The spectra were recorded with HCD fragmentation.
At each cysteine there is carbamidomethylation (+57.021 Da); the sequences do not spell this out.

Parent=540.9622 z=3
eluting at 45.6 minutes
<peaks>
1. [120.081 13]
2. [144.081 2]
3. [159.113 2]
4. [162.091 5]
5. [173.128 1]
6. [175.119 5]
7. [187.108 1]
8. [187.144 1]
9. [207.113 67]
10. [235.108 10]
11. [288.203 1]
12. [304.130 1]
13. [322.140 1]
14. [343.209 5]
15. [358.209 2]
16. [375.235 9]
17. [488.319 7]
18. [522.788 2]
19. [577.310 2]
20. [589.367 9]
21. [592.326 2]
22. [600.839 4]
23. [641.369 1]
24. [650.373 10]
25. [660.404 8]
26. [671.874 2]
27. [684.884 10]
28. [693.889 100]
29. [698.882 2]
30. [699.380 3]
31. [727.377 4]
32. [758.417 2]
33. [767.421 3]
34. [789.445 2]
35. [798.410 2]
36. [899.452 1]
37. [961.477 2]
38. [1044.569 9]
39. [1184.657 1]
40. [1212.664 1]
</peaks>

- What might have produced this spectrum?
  {"SFSVRPGTEATISIR": "secure, 99%"}

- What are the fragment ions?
  175.119 (y1), 288.203 (y2), 375.235 (y3), 488.319 (y4), 589.367 (y5), 660.404 (y6), 789.445 (y7), 1044.569 (y10), 522.788 (y10++), 600.839 (y11++), 650.373 (y12++), 693.889 (y13++), 767.421 (y14++), 235.108 (b2), 322.140 (b3), 577.310 (b5), 961.477 (b9), 358.209 (y3-NH3), 592.326 (y11-NH3++), 641.369 (y12-H2O++), 684.884 (y13-H2O++), 758.417 (y14-H2O++), 304.130 (b3-H2O), 207.113 (a2), 159.113 (internal-SV-CO), 187.108 (internal-SV), 343.209 (internal-SVR), 120.081 (imm. F)

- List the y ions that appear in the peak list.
  y1, y2, y3, y4, y5, y6, y7, y10, y11, y12, y13 and y14.

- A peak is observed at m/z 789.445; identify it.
  m/z 789.445 is labelled y7, which refers to the last 7 residues (EATISIR), charge 1+.

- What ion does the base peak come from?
  m/z 693.889: y13++, the last 13 residues (SVRPGTEATISIR), charge 2+.